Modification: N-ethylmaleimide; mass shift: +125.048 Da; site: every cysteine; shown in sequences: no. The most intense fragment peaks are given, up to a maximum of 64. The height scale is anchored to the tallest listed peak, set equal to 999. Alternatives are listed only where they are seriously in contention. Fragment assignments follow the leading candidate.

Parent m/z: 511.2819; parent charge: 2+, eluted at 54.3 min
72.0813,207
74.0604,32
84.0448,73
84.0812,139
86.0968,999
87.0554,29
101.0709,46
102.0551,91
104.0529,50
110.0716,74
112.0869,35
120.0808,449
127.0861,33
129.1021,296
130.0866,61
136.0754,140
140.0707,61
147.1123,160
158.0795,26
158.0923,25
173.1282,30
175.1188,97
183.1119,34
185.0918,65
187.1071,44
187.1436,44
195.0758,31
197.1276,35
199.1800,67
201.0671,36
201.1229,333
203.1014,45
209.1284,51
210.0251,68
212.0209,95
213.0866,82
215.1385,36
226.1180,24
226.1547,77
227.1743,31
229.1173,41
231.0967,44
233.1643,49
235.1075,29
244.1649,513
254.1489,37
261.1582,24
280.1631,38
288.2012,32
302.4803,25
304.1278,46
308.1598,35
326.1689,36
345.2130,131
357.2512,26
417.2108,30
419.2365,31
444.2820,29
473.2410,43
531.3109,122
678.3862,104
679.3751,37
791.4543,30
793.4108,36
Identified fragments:
imm(L/I): 86.0968
y2: 244.1649
imm(F): 120.0808
internal SI: 201.1229
y1-H2O: 129.1021
y1: 147.1123
imm(K-NH3): 84.0812
y5: 531.3109
y6: 678.3862
a1: 102.0551
b2-H2O: 213.0866
y2-H2O: 226.1547
imm(E-H2O): 84.0448
y1-NH3: 130.0866
internal LF-CO: 233.1643
a2: 203.1014
b2: 231.0967
internal TL-CO: 187.1436
b4-H2O: 473.2410
internal TL: 215.1385
b3-H2O: 326.1689
internal TL-H2O: 197.1276
internal SI-H2O: 183.1119
imm(T): 74.0604
y7: 791.4543
internal SI-CO: 173.1282
internal FS: 235.1075
y4: 444.2820
y3: 357.2512
internal LF: 261.1582
Possible identities:
1. ETLFSSIPK - 99%
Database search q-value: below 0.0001
Measured neutral mass: 1020.549 Da

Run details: In terms of species, the sample is from Rattus norvegicus. Recorded for this sample: material: cardiac mitochondria; treatment: ex vivo ischemia-reperfusion; medium: hyperglycemic Krebs-Henseleit buffer. Proteolytic enzyme: trypsin. Instrument | Q Exactive HF.